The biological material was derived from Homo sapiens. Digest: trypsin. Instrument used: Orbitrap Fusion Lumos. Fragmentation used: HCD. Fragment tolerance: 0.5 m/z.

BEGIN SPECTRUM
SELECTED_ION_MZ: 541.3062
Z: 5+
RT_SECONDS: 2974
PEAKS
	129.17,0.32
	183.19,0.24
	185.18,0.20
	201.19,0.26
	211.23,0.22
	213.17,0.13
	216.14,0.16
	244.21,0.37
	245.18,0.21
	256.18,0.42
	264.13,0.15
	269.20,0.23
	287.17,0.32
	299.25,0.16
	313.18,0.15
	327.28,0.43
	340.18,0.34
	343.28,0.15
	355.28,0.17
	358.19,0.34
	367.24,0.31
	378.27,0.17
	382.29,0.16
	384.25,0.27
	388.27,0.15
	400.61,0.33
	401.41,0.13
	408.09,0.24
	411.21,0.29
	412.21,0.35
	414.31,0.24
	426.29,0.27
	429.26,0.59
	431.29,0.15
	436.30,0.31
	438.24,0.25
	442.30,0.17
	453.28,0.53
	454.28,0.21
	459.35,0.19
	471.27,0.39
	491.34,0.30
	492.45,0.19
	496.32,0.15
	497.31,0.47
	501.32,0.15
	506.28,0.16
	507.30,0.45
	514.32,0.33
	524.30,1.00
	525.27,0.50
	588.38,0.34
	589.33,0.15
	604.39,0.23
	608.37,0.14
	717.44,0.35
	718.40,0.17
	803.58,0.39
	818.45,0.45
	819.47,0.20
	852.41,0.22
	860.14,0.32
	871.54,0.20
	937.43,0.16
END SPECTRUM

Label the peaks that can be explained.
378.27 y3 +CKK, 491.34 y4 +I, 604.39 y5 +I, 717.44 y6 +L, 871.54 y8 +GP, 436.30 y8²⁺, 514.32 y15³⁺, 414.31 b3 +IYH, 501.32 b4 +S, 937.43 b8, 803.58 b15²⁺, 860.14 b16²⁺ +L, 129.17 y1-H2O, 718.40 y6+i

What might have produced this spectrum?
* IYHSHIDAPKDIASGLIGPLIICKK: 99%

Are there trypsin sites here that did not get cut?
2 missed: after K10 and K24.

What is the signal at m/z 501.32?
m/z 501.32 is labelled b4, which refers to the first 4 residues (IYHS), charge 1+.